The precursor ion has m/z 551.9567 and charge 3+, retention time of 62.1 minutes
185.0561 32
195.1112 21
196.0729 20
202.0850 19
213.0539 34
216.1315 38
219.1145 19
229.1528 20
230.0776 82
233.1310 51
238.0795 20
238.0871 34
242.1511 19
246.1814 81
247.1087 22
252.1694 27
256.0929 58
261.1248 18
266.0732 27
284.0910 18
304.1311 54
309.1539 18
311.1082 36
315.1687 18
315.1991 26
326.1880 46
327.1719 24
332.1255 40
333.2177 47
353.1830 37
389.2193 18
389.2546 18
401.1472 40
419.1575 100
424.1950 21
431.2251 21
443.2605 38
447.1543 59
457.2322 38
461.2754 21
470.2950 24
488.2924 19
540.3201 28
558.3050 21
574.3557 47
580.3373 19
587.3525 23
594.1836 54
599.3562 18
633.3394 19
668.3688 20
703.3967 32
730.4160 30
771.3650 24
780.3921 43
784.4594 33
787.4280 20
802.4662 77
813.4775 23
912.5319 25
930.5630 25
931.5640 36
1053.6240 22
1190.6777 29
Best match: DNAYM(ox)IKVELQSKV
ID confidence: firm
Chemical formula: C72H120N18O24S
Precursor error: +2.4 ppm
Share of listed intensity explained: 39%
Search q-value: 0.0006
Neutral mass: 1652.848 Da
Residues the ladder does not order: D1-N2, A3-Y4, M5-I6, K13-V14
Fragment assignments:
185.0561 32 none
195.1112 21 none
196.0729 20 none
202.0850 19 a2
213.0539 34 b2-NH3
216.1315 38 none
219.1145 19 none
229.1528 20 y2-NH3
230.0776 82 b2
233.1310 51 none
238.0795 20 none
238.0871 34 none
242.1511 19 none
246.1814 81 y2
247.1087 22 none
252.1694 27 none
256.0929 58 none
261.1248 18 none
266.0732 27 none
284.0910 18 b3-NH3
304.1311 54 none
309.1539 18 none
311.1082 36 none
315.1687 18 none
315.1991 26 y3-H2O
326.1880 46 none
327.1719 24 none
332.1255 40 none
333.2177 47 y3
353.1830 37 none
389.2193 18 int(M(ox)IK)
389.2546 18 none
401.1472 40 none
419.1575 100 none
424.1950 21 none
431.2251 21 none
443.2605 38 y4-H2O
447.1543 59 b4-NH3
457.2322 38 none
461.2754 21 y4
470.2950 24 int(IKVE)
488.2924 19 int(M(ox)IKV)
540.3201 28 none
558.3050 21 none
574.3557 47 y5
580.3373 19 none
587.3525 23 none
594.1836 54 b5-NH3
599.3562 18 none
633.3394 19 none
668.3688 20 y11-H2O^2
703.3967 32 y6
730.4160 30 none
771.3650 24 none
780.3921 43 none
784.4594 33 y7-H2O
787.4280 20 none
802.4662 77 y7
813.4775 23 none
912.5319 25 none
930.5630 25 y8
931.5640 36 none
1053.6240 22 none
1190.6777 29 y10

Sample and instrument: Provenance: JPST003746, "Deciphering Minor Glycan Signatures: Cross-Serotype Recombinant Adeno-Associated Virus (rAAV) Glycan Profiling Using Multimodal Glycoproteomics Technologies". rAAV preparations enriched with Urtica dioica lectin at protein level, optionally Asp-N digested and glycopeptides re-enriched with UDA; LC-MS/MS on timsTOF fleX for glycopeptide identification. Sample conditions: organism: adeno-associated virus (recombinant vector); strain: AAV serotype 5; material: purified recombinant AAV vector preparation. Proteolytic enzyme: Asp-N. MS/MS acquired on timsTOF fleX MALDI-2.